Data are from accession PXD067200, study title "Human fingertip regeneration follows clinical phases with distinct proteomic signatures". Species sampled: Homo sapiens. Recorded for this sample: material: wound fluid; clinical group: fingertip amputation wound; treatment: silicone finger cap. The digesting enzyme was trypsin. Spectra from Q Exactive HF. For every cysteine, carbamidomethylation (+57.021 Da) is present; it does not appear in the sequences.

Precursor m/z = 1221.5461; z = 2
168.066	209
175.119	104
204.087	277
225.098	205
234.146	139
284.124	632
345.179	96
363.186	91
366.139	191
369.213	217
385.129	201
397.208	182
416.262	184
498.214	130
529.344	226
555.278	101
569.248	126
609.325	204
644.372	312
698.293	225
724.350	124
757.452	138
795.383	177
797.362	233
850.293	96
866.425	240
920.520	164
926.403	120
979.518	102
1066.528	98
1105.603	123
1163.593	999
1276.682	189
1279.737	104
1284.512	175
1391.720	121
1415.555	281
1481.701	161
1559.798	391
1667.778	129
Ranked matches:
1) SLWN[Deamidated]GDTGECTDNAYIDIQLR | 80%
Neutral mass: 2441.078 Da
Fragment ions: y5 = 644.372 | y13-17^2 = 797.362 | y4 = 529.344 | y3 = 416.262 | y7 = 920.520 | y12 = 1481.701 | y6 = 757.452 | y14 = 1667.778 | y9 = 1105.603 | y1 = 175.119